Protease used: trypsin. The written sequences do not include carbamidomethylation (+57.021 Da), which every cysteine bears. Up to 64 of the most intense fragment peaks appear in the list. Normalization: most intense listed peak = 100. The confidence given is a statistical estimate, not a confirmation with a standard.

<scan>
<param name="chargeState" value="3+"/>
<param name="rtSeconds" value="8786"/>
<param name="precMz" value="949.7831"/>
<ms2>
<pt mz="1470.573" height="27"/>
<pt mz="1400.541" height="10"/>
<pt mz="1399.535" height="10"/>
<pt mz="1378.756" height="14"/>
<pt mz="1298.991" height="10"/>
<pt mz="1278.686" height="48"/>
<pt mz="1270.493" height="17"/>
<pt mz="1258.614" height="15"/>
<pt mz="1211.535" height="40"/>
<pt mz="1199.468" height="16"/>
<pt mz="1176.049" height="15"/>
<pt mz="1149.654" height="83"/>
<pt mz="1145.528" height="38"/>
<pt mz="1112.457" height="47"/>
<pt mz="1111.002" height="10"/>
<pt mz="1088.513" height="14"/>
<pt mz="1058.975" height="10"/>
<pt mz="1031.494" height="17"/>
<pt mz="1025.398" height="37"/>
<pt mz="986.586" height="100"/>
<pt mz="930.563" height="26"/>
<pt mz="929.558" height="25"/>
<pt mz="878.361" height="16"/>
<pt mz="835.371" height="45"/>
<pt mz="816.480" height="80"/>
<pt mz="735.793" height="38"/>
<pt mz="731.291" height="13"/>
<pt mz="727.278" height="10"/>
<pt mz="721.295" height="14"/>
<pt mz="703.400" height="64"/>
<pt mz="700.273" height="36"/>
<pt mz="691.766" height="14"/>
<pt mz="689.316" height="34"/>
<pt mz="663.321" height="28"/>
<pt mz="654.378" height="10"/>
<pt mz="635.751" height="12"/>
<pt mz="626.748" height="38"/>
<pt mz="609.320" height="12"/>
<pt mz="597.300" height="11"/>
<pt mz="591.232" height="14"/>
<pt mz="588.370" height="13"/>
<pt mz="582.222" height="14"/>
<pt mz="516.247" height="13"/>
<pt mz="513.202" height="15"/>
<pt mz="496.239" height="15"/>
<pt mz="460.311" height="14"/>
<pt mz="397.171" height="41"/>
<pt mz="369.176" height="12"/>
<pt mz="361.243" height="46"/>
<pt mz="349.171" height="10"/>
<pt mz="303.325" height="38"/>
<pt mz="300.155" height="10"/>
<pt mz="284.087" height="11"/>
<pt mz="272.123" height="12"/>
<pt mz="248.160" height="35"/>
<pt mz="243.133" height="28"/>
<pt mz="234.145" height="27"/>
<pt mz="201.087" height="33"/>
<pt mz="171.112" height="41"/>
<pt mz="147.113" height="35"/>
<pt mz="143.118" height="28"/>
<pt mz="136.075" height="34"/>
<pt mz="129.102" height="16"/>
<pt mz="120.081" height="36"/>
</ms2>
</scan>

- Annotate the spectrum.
  y1 +K 147.113
y2 +T 248.160
y3 +L 361.243
y4 +V 460.311
y5 +Q 588.370
y6 +D 703.400
y7 +I 816.480
y8 +L 929.558
y9 +G 986.586
y10 +Y 1149.654
y11 +E 1278.686
b6 731.291
b7 +F 878.361
b8 +M[Oxidation] 1025.398
b8 2+ 513.202
b10 +SS 1199.468
b11 +A 1270.493
b11 2+ 635.751
b12 +E 1399.535
b12 2+ 700.273
b13 +A 1470.573
b13 2+ 735.793
y1-H2O 129.102
b10-H2O 2+ 591.232
b11-H2O 2+ 626.748
b12-NH3 2+ 691.766
b13-NH3 2+ 727.278
int AV-CO 143.118
int AV 171.112
int AE 201.087
int AEA 272.123
int EAV 300.155
immonium F 120.081
immonium Y 136.075
y8 isotope 930.563
b12 isotope 1400.541

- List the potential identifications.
  - DTERDNFM[Oxidation]SSAEAVEYGLIDQVLTK [0.99]